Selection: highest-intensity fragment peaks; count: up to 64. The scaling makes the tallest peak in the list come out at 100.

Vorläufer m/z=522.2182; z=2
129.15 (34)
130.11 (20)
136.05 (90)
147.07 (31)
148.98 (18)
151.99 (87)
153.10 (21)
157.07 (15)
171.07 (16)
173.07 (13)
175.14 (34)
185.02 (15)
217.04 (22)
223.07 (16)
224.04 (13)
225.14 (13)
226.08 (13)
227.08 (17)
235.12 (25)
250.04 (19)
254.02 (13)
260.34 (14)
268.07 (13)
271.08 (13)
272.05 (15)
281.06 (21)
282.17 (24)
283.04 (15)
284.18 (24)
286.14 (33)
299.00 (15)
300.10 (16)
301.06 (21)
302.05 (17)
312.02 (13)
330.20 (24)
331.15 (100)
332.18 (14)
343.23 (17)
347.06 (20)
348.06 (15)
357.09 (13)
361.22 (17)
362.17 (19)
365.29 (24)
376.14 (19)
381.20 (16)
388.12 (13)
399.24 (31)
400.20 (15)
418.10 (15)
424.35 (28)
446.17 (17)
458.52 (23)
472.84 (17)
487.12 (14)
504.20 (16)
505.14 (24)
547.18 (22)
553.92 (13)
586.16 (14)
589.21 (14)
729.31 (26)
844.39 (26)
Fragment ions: y1+ +K at 147.07, y3+ +PS at 331.15, y4+ +D at 446.17, y5+ +T at 547.18, b2+ +TD at 217.04, y1-H2O+ at 129.15, y7-H3PO4+ at 729.31, y8-H3PO4+ at 844.39, b3-H3PO4+ at 286.14, b4-H3PO4+ at 399.24
Sequence: TDS(ph)LTDPSK
How sure: 0.95
Mods: phosphorylation on S3
Calculated mass: 1042.4220 Da
Error: -0.1 ppm
Share of listed intensity explained: 24%
Bond coverage: 5 of 8
Protein: Circadian locomoter output cycles protein kaput (Clock, O08785)
Residues: 843-851
Residues the ladder does not order: T1-D2, S3-L4, P7-S8

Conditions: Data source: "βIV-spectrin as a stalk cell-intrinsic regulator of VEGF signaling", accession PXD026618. Sample: Mus musculus. Conditions of this sample: material: endothelial cells; extract: phosphopeptide enrichment, TiO2. Run on Orbitrap Fusion Lumos. Fragment tolerance: 0.5 m/z.